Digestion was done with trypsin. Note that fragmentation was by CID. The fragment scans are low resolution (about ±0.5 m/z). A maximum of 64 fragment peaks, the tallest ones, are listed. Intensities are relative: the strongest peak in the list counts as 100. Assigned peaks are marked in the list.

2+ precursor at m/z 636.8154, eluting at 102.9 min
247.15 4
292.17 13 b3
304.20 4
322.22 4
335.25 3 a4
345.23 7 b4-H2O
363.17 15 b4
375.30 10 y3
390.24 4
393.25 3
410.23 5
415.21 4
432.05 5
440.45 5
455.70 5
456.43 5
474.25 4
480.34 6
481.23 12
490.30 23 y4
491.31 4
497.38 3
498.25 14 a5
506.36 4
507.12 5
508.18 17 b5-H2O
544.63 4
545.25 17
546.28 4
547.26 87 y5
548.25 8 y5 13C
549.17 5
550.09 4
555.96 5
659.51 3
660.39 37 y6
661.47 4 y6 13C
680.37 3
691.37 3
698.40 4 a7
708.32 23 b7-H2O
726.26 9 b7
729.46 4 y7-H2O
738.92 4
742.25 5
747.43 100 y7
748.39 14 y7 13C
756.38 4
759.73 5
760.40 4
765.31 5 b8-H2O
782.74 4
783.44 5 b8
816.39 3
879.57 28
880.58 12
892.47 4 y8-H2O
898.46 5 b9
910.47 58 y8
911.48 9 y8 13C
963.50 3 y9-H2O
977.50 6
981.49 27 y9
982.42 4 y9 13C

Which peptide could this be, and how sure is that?
SGFAYSIGDSIR [99%]

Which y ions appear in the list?
y3, y4, y5, y6, y7, y8 and y9.

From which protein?
Ribonuclease R (rnr, A0A1Z3NC29, Bdellovibrio bacteriovorus), residues 608 to 619.

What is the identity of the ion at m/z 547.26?
m/z: 547.26 | Ion: y5 | Description: the last 5 residues (GDSIR), charge 1+

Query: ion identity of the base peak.
The signal at m/z 747.43 corresponds to y7, namely the last 7 residues (SIGDSIR), charge 1+.